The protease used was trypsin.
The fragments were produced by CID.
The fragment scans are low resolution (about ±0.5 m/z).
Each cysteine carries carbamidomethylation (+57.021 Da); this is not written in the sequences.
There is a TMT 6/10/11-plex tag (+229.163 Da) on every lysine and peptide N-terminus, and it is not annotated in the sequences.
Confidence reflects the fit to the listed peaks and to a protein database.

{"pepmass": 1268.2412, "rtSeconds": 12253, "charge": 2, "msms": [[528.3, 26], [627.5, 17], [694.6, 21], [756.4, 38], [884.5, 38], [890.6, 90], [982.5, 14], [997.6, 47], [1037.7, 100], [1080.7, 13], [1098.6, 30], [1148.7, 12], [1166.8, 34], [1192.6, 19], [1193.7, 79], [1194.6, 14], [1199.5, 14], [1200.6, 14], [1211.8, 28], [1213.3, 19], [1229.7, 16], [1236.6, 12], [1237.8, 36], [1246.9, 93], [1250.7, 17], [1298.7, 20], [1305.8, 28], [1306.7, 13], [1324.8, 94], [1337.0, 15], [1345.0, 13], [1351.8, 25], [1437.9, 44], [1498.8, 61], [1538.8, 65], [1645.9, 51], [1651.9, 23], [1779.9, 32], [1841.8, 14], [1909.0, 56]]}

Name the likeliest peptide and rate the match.
NLAVEQLTLSAEFPVPLPVLR, 99%

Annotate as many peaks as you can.
694.6 → y6
890.6 → y8 +PV
1037.7 → y9 +F
1166.8 → y10 +E
1237.8 → y11 +A
1324.8 → y12 +S
1437.9 → y13 +L
1538.8 → y14 +T
1651.9 → y15 +L
1779.9 → y16 +Q
1909.0 → y17 +E
528.3 → b3 +NLA
627.5 → b4 +V
756.4 → b5 +E
884.5 → b6 +Q
997.6 → b7 +L
1098.6 → b8 +T
1211.8 → b9 +L
1298.7 → b10 +S
1498.8 → b12 +AE
1645.9 → b13 +F
1148.7 → y10-H2O
1080.7 → b8-H2O
1193.7 → b9-H2O
1351.8 → b11-H2O

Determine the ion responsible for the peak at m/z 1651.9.
The peak at m/z 1651.9 is the ion y15, which here means the last 15 residues (LTLSAEFPVPLPVLR), charge 1+.

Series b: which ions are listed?
b3, b4, b5, b6, b7, b8, b9, b10, b12 and b13.

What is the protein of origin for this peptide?
Large ribosomal subunit protein mL44 (Mrpl44, Q9CY73), residues 172 to 192.

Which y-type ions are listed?
y6, y8, y9, y10, y11, y12, y13, y14, y15, y16 and y17.